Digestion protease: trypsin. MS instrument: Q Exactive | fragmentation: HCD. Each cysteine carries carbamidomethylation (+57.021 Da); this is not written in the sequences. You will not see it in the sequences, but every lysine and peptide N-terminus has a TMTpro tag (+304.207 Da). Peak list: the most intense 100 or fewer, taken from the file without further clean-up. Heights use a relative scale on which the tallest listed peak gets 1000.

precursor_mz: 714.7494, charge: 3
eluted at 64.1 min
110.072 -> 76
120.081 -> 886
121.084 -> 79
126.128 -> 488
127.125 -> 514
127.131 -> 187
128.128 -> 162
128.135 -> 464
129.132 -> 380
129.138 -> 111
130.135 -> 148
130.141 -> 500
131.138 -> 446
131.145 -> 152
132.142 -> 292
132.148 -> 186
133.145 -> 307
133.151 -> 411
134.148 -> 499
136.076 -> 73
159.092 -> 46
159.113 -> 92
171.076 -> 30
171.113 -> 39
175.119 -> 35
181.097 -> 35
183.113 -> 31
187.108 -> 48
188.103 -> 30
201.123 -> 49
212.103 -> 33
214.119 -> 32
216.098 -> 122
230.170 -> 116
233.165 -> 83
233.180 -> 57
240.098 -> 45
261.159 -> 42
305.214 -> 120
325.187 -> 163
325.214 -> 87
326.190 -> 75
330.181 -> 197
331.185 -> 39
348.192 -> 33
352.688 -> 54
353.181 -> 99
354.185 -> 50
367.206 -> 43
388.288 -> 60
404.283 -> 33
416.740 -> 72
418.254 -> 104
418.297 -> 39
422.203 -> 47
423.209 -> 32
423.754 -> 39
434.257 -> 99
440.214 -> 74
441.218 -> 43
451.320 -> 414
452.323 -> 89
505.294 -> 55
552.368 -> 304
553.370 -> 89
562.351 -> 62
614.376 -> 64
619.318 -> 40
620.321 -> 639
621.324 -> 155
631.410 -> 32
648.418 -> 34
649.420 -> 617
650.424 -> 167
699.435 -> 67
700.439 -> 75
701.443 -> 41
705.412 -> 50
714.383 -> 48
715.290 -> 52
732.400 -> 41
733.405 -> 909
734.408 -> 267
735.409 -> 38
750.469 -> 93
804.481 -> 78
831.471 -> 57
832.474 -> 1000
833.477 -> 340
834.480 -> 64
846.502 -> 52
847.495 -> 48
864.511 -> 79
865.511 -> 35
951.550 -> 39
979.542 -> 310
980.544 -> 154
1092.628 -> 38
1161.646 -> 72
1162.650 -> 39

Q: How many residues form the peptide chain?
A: 14 residues in total.

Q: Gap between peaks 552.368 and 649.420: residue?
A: Delta = 97.052; match: proline (P) (residue mass 97.053).

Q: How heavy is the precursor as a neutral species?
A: The neutral mass is 2141.226 Da, from (m/z − 1.00728) × 3.

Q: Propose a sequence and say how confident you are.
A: EADLVFISVNTPTK
Conf.: near certain

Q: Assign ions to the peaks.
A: immonium F at 120.081; immonium F isotope at 121.084; reporter at 126.128; reporter at 127.125; reporter at 127.131; reporter at 128.128; reporter at 128.135; reporter at 129.132; reporter at 129.138; reporter at 130.135; reporter at 130.141; reporter at 131.138; reporter at 131.145; reporter at 132.142; reporter at 132.148; reporter at 133.145; reporter at 133.151; reporter at 134.148; internal SV-CO at 159.113; internal IS-H2O at 183.113; internal SV at 187.108; internal NT-CO at 188.103; internal IS at 201.123; internal VN at 214.119; internal NT at 216.098; internal FI-CO at 233.165; internal FI at 261.159; intact tag at 305.214; y3^2 at 325.214; internal FIS-H2O at 330.181; internal FIS-H2O isotope at 331.185; internal FIS at 348.192; y5-H2O^2 at 423.754; b1 at 434.257; y1 at 451.320; y1 isotope at 452.323; b2 at 505.294; y2 at 552.368; y2 isotope at 553.370; b3 at 620.321; b3 isotope at 621.324; y3-H2O at 631.410; y3 at 649.420; y3 isotope at 650.424; a4 at 705.412; b4 at 733.405; b4 isotope at 734.408; b4 2nd isotope at 735.409; y4 at 750.469; a5 at 804.481; b5 at 832.474; b5 isotope at 833.477; b5 2nd isotope at 834.480; y5-H2O at 846.502; y5 at 864.511; y5 isotope at 865.511; a6 at 951.550; b6 at 979.542; b6 isotope at 980.544; b7 at 1092.628; b8-H2O at 1161.646; b8-H2O isotope at 1162.650

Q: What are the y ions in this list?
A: y1, y2, y3, y4 and y5.

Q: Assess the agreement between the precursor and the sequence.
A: Calculation gives m/z 714.7482, hence an error of +1.6 ppm.

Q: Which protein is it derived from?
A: UDP-glucose 6-dehydrogenase (UGDH, O60701), residues 81 to 94.